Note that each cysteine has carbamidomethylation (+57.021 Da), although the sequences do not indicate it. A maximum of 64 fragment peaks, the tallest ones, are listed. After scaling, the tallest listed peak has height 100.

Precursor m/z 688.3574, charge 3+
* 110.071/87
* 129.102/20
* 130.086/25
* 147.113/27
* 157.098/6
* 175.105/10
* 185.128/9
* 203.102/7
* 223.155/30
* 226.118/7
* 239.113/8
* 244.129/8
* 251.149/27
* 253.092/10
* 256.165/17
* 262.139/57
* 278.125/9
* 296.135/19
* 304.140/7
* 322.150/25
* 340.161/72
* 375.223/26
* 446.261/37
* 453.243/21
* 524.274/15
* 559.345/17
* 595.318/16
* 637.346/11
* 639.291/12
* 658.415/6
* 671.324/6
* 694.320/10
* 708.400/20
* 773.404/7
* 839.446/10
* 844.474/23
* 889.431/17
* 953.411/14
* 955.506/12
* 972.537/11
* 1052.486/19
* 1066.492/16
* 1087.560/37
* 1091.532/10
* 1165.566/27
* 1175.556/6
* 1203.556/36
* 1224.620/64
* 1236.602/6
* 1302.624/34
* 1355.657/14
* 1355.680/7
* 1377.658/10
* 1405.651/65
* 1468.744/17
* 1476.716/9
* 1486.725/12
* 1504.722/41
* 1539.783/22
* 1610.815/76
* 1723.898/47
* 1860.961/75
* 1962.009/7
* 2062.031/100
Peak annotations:
y1 +K 147.113
y2 +D 262.139
y3 +L 375.223
y4 +A 446.261
y5 +I 559.345
y6 +V 658.415
y8 +GE 844.474
y9 +Q 972.537
y10 +D 1087.560
y11 +H 1224.620
y12 +M 1355.657
y13 +L 1468.744
y14 +A 1539.783
y15 +A 1610.815
y16 +I 1723.898
y17 +H 1860.961
y18 +T 1962.009
b2 +TT 203.102
b3 +H 340.161
b4 +I 453.243
b6 +AA 595.318
b7 +L 708.400
b8 +M 839.446
b10 +HD 1091.532
b13 +QGE 1405.651
b14 +V 1504.722
y1-H2O 129.102
y1-NH3 130.086
y2-H2O 244.129
y9-NH3 955.506
b3-H2O 322.150
b13-H2O^2 694.320
a2 175.105
a13 1377.658
a14 1476.716
int. IA 185.128
int. HI-CO 223.155
int. TH 239.113
int. HI 251.149
int. HD 253.092
int. IAA 256.165
H immonium 110.071
ID: TTHIAALMHDQGEVIALDK (0.99)
Elemental formula: C89H147N25O29S; Calculated mass: 2062.0517 Da; Explained intensity: 74%; Bond coverage: 17 of 18; Order not fixed by the main ion series: G12-E13

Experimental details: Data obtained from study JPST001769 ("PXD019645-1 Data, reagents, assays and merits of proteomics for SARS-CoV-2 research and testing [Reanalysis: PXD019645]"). Proteolytic enzyme: trypsin. Instrument of acquisition: Orbitrap Fusion Lumos.